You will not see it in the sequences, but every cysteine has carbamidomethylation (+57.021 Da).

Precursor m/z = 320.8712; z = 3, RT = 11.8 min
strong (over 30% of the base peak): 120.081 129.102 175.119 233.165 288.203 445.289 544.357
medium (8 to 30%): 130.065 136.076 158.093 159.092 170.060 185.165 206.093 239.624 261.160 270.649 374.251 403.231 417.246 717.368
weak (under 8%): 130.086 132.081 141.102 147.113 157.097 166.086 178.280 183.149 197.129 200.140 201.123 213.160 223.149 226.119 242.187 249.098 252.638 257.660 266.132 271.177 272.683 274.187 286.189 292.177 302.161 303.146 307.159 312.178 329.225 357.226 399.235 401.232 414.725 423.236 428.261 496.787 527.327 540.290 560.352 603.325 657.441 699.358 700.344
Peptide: GVFIVAAKR, 0.99
Modified residues: none | Theoretical neutral mass: 959.5916 Da | Matched intensity: 62% | Bond coverage: 6 of 8 | Order taken from the database: G1-V2, A7-K8
Matched peaks: 120.081 -> immonium F; 129.102 -> a2; 157.097 -> b2; 158.093 -> y1-NH3; 175.119 -> y1; 185.165 -> internal-IV-CO; 200.140 -> internal-AK; 213.160 -> internal-IV; 223.149 -> y4²⁺; 233.165 -> internal-FI-CO; 261.160 -> internal-FI; 271.177 -> internal-AAK; 272.683 -> y5²⁺; 286.189 -> y2-NH3; 329.225 -> y6²⁺; 357.226 -> y3-NH3; 374.251 -> y3; 399.235 -> b4-H2O; 417.246 -> b4; 428.261 -> y4-NH3; 445.289 -> y4; 527.327 -> y5-NH3; 544.357 -> y5; 657.441 -> y6

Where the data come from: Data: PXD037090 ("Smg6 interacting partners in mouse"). The material is from Mus musculus. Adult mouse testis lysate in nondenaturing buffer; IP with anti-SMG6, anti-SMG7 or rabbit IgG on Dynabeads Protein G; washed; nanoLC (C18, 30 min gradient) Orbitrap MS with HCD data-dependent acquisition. Proteins were subjected to digestion with trypsin. Data were collected with HCD fragmentation on LTQ Orbitrap Elite.